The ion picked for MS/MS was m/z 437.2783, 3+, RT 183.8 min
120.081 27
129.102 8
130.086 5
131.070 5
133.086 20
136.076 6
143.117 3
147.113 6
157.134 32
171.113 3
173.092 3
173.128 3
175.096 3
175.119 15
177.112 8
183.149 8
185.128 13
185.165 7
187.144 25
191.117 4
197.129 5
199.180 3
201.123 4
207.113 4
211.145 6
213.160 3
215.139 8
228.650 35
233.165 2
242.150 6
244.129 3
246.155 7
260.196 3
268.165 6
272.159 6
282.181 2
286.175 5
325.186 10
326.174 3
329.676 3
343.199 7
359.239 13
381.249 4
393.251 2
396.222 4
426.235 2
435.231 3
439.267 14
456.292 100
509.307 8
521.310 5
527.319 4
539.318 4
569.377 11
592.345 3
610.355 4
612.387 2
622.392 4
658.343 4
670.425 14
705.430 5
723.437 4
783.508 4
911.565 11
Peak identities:
y_1 175.119
y_2 246.155
y_3 359.239
y_4 456.292
y_4²⁺ 228.650
y_5 569.377
y_6 670.425
y_7 783.508
y_9 911.565
b_2 185.128
b_3 286.175
b_6 527.319
y_4-NH3 439.267
b_3-H2O 268.165
b_4-H2O 381.249
b_6-H2O 509.307
b_7-H2O 622.392
b_8-H2O 723.437
a_2 157.134
internal LG-CO 143.117
internal LG 171.113
internal LP-CO 183.149
internal LT-CO 187.144
internal LT-H2O 197.129
internal LP 211.145
internal LT 215.139
internal LGA 242.150
internal TLG 272.159
internal PLA 282.181
internal TLGA 343.199
Rank 1: ALTLGALTLPLAR
Assignment confidence: very strong, 99%
Modifications: none
Elemental formula: C60H108N16O16
Monoisotopic mass: 1308.8129 Da
Precursor error: +0.1 ppm
Matched intensity: 68%
Bond coverage: 10 of 12
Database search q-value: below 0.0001
Observed mass: 1308.813 Da
Residues whose order the peaks leave open: A1-L2, G5-A6

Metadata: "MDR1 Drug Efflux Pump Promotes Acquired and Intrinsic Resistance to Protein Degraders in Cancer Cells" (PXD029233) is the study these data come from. Species sampled: Homo sapiens. Sample conditions: strain: SUM159; material: cancer cells; resistance: MZ1-resistant; extract: total proteome. Protein cleavage by trypsin. Fragmentation was carried out by HCD.